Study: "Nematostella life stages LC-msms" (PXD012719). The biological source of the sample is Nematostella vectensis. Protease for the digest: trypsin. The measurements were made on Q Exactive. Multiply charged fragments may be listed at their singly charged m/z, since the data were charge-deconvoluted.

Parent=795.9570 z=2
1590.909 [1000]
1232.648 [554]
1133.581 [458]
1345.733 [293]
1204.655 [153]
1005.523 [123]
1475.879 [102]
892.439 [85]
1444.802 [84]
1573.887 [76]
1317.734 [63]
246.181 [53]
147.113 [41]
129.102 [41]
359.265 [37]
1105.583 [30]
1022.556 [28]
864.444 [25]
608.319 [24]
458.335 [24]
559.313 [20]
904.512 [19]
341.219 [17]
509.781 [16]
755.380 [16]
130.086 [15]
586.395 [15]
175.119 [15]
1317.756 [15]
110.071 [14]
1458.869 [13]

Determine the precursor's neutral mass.
Neutral mass = 2 × (m/z − 1.00728) = 1589.899 Da.

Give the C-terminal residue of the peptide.
K (lysine).

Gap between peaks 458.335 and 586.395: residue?
The distance between the peaks is 128.060, which fits the residue mass of glutamine (Q), 128.059.

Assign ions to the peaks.
y1+ +K (147.11) | y2+ +V (246.18) | y3+ +I (359.27) | y4+ +V (458.34) | y5+ +Q (586.40) | y12+ (1475.88) | b6+ (755.38) | b7+ +H (892.44) | b8+ +L (1005.52) | b9+ +Q (1133.58) | b10+ +V (1232.65) | b11+ +I (1345.73) | b12+ +V (1444.80) | y1-H2O+ (129.10) | y1-NH3+ (130.09) | b10-NH3++ (608.32) | a7+ (864.44) | a9+ (1105.58) | a10+ (1204.66) | a11+ (1317.73) | prec+ (1590.91) | int(LQV) (341.22) | Imm-H (110.07)

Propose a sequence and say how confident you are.
DQQNRLHLQVIVK
Match probability: 0.99
Could also be: none in contention